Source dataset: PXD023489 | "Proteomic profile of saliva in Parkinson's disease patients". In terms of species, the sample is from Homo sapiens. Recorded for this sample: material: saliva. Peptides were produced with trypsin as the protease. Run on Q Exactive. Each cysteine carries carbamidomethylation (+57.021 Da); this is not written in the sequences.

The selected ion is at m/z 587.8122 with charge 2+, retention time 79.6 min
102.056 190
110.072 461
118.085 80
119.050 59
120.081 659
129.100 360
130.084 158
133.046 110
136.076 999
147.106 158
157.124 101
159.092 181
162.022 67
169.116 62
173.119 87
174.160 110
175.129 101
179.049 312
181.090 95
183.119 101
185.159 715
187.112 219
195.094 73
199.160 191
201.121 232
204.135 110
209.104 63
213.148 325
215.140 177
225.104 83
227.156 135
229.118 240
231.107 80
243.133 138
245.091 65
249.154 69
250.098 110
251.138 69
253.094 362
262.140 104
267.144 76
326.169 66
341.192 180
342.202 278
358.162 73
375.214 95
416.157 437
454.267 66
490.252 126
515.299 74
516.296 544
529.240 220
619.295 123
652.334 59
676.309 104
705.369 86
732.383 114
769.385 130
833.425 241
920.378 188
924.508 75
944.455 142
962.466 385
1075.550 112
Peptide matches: {"VLETLEDIDK": 0.90}
Monoisotopic mass: 1173.6129 Da
Cleavages seen: 7 of 9
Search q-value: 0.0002
Protein's organism: Homo sapiens
Precursor neutral mass: 1173.610 Da
Peptide ends: one end was not made by the enzyme
Marked peaks: 262.140 y2; 490.252 y4; 619.295 y5; 732.383 y6; 833.425 y7; 962.466 y8; 1075.550 y9; 342.202 b3; 130.084 y1-NH3; 944.455 y8-H2O; 102.056 imm. E